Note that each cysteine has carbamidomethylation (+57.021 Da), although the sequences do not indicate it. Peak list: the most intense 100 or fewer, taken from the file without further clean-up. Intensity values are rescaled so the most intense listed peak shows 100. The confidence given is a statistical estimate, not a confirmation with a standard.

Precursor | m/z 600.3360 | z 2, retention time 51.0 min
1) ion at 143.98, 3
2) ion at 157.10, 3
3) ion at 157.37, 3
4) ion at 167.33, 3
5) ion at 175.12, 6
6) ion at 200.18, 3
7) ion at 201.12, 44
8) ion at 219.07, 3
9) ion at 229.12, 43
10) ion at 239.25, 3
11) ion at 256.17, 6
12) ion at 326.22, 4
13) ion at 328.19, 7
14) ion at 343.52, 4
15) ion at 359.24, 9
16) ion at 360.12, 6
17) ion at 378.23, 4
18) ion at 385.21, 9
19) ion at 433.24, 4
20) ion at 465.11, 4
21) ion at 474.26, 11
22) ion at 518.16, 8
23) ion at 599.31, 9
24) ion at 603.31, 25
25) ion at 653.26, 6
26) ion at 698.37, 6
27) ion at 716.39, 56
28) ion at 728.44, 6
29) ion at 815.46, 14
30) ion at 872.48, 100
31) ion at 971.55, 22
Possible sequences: {"DLVGVLEDAIR": 0.99}
Monoisotopic mass: 1198.6558 Da | Error: +1.4 ppm | Intensity explained: 83% | Bond coverage: 8 of 10 | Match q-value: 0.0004 | Precursor neutral mass: 1198.657 Da
Assignments: y1 175.12, y3 359.24, y4 474.26, y5 603.31, y6 716.39, y7 815.46, y8 872.48, y9 971.55, b2 229.12, b3 328.19, b4 385.21, y6-H2O 698.37, a2 201.12, internal VG 157.10, internal VGV 256.17

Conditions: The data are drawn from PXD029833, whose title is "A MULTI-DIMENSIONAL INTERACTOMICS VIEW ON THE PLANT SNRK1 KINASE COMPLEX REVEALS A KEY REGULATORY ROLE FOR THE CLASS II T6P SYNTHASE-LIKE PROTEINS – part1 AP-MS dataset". Organism of origin: Arabidopsis thaliana. The peptides come from proteins digested with trypsin.